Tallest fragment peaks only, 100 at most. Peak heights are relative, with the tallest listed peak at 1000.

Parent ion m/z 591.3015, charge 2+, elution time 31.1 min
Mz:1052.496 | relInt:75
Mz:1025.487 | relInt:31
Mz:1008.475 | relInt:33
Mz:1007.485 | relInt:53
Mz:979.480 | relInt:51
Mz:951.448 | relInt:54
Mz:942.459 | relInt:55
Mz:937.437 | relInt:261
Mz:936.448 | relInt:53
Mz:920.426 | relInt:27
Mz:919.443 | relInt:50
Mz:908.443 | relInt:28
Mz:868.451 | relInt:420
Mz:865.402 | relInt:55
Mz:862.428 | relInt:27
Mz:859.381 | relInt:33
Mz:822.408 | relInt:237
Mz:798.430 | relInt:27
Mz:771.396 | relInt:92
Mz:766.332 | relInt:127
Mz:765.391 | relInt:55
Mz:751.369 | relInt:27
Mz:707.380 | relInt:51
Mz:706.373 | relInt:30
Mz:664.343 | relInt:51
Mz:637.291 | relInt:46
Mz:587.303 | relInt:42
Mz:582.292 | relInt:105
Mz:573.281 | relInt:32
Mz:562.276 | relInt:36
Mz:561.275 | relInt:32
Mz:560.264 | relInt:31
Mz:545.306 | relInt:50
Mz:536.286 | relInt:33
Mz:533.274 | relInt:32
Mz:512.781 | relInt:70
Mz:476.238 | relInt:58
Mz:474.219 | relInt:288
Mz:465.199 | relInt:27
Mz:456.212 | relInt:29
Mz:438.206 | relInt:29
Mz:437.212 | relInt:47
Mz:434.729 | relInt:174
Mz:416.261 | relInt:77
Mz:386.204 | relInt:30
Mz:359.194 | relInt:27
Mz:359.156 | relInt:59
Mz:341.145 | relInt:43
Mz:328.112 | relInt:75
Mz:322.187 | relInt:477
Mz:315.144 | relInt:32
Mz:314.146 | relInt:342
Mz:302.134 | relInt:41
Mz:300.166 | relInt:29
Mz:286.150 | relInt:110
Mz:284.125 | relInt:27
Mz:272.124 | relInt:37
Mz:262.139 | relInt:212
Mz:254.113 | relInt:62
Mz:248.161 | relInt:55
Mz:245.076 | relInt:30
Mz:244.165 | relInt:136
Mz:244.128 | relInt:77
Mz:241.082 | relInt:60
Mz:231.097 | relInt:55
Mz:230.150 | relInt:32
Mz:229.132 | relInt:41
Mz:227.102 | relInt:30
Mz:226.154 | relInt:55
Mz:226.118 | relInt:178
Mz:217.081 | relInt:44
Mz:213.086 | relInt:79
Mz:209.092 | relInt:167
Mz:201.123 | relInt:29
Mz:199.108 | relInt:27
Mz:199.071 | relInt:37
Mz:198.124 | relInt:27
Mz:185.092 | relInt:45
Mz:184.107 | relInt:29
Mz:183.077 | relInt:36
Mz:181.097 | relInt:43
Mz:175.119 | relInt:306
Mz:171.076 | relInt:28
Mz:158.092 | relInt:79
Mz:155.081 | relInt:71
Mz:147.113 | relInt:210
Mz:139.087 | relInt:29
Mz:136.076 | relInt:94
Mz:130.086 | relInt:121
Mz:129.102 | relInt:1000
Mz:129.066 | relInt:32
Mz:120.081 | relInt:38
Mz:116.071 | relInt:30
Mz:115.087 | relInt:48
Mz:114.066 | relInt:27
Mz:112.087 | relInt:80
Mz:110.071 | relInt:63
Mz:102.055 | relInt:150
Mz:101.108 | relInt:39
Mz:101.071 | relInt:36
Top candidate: (+27.99)-ERPPEEVAAR (0.65)
Fragment ions: 868.451 y8; 314.146 b2; 175.119 y1; 434.729 y8^2; 102.055 immonium E; 766.332 b6; 286.150 a2; 582.292 prec-H2O^2; 771.396 y7; 112.087 immonium R-NH3; 158.092 y1-NH3; 416.261 y4; 512.781 y9^2; 865.402 b7; 936.448 b8; 1007.485 b9; 979.480 a9; 545.306 y5; 637.291 b5; 229.132 y2-NH3; 386.204 y7^2; 300.166 y3-NH3; 908.443 a8

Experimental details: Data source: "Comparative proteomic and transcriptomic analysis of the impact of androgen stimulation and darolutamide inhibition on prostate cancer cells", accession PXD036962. The sample was sourced from Homo sapiens. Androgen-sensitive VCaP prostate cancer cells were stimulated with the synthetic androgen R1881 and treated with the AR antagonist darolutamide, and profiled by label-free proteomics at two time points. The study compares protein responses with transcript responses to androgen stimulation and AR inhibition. Sample details: strain: VCaP; material: prostate cancer cell line. Protein digestion was performed with trypsin. Instrument: Q Exactive Plus; fragmentation: HCD.